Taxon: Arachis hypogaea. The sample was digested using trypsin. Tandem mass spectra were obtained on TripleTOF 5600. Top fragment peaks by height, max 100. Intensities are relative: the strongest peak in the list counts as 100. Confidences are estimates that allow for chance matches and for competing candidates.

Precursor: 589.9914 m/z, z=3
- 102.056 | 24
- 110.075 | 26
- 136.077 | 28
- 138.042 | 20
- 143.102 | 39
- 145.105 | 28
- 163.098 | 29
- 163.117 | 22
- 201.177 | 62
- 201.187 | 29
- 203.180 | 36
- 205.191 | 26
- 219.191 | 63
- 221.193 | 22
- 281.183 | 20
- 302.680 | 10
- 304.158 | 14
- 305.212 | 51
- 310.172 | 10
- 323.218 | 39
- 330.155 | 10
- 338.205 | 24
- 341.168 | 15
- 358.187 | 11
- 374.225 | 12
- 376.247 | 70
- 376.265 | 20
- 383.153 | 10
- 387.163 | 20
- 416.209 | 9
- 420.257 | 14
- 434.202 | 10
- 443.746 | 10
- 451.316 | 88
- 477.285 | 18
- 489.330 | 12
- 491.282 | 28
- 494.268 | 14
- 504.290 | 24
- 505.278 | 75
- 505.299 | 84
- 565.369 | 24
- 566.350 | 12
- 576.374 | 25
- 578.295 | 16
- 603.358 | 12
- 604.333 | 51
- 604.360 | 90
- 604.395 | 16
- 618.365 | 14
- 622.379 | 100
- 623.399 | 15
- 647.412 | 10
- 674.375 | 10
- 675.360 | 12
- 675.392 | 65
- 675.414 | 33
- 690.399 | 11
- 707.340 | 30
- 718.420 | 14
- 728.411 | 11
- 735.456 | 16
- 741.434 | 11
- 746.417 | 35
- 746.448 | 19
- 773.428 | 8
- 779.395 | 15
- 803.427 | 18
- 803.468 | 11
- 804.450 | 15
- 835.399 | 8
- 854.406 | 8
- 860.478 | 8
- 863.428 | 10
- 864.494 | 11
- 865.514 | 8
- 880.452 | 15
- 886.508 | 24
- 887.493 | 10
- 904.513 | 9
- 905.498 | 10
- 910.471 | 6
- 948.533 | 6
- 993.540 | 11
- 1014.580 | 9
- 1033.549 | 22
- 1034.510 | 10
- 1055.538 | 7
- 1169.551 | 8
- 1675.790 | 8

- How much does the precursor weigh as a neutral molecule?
  The calculation (m/z − 1.00728) × 3 returns 1766.952 Da.

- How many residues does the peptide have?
  The peptide has 12 residues.

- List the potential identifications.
  [+304.2054]-AEVAAGTEIGNK[+304.2054]
Probability: 99%
Not ruled out: none found

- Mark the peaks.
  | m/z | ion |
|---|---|
| 102.056 | immonium E |
| 305.212 | tag ion |
| 376.247 | b1 |
| 451.316 | y1 |
| 505.299 | b2 |
| 565.369 | y2 |
| 576.374 | a3 |
| 604.360 | b3 |
| 622.379 | y3 |
| 675.392 | b4 |
| 728.411 | b5-H2O |
| 735.456 | y4 |
| 746.448 | b5 |
| 803.468 | b6 |
| 864.494 | y5 |
| 886.508 | b7-H2O |
| 904.513 | b7 |
| 948.533 | y6-NH3 |
| 1033.549 | b8 |

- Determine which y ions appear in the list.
  y1, y2, y3, y4 and y5.

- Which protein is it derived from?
  adenylate kinase (Ahy_A03g014689, A0A445DYJ2), residues 110 to 121.

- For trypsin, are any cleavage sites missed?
  None present.

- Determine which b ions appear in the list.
  b1, b2, b3, b4, b5, b6, b7 and b8.